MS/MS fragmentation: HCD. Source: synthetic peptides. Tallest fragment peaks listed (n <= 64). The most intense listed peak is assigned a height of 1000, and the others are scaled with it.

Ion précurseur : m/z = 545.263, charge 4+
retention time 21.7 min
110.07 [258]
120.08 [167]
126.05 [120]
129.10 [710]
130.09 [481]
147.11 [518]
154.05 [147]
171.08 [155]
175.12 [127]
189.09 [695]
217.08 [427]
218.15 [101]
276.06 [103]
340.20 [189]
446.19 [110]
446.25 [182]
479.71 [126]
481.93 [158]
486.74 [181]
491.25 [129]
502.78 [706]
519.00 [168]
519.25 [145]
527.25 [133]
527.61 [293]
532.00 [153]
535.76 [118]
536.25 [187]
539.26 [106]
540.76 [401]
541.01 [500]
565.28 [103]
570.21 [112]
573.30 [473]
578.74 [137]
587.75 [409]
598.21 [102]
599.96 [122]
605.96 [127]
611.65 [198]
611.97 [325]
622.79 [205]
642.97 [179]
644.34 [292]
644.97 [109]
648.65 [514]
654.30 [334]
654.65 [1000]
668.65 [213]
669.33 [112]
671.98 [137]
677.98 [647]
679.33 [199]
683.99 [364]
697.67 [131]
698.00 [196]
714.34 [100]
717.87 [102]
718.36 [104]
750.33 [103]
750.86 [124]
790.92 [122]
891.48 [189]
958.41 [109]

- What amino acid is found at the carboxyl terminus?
  K (lysine).

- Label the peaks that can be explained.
  147.11 y_1 +K; 218.15 y_2 +A; 340.20 y_6(2+); 891.48 y_8 +PD; 502.78 y_9(2+) +I; 644.34 y_12(2+) +PAD; 481.93 y_13(3+) +R; 790.92 y_14(2+) +H; 527.61 y_14(3+); 573.30 y_15(3+) +H; 611.65 y_16(3+) +D; 654.65 y_17(3+) +E; 491.25 y_17(4+); 697.67 y_18(3+) +E; 217.08 b_2 +SE; 598.21 b_5 +EDH; 446.19 b_7(2+) +HR; 587.75 b_10(2+) +PAD; 750.33 b_13(2+) +IPD; 654.30 b_17(3+); 677.98 b_18(3+) +A; 129.10 y_1-H2O; 130.09 y_1-NH3; 578.74 b_10-H2O(2+); 189.09 a_2; 570.21 a_5; 540.76 prec-H2O(4+); 541.01 prec-NH3(4+); 110.07 H immonium; 120.08 F immonium; 698.00 y_18(3+) isotope

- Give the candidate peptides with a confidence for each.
  SEEDHHRPADIPDRFSAAK [0.99]